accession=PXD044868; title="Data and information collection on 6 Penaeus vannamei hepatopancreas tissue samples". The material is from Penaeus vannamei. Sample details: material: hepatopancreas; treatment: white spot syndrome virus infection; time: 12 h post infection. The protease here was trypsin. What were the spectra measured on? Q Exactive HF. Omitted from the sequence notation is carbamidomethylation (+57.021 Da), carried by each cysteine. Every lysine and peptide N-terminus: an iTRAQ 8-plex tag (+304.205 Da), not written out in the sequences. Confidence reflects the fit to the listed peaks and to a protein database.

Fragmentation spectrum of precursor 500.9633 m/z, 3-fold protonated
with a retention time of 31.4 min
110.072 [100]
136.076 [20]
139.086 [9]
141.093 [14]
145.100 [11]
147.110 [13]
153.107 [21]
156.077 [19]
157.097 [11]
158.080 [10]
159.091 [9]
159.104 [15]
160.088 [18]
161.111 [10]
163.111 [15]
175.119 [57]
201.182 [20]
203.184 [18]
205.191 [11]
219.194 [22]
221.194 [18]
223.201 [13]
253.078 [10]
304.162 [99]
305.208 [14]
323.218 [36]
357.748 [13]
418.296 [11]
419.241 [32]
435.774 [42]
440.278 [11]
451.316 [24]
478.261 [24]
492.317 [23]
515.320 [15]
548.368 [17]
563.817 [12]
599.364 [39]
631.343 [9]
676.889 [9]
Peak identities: y1 +R 175.12, y2 +E 304.16, y5 +LVD 631.34, b5++ 435.77, b6++ +L 492.32, b8++ +VD 599.36, b2-NH3 515.32
Candidate: RAPIQLVDER
Estimated confidence: 90%
Also possible: none
Theoretical neutral mass: 1499.8727 Da; Bonds covered: 4 of 9; From protein: ZP domain-containing protein (C7M84_015593, A0A3R7PH82); Position in protein: 268-277; Species: Penaeus vannamei; Precursor neutral mass: 1499.868 Da; Residues whose order the peaks leave open: R1-Q5, V7-D8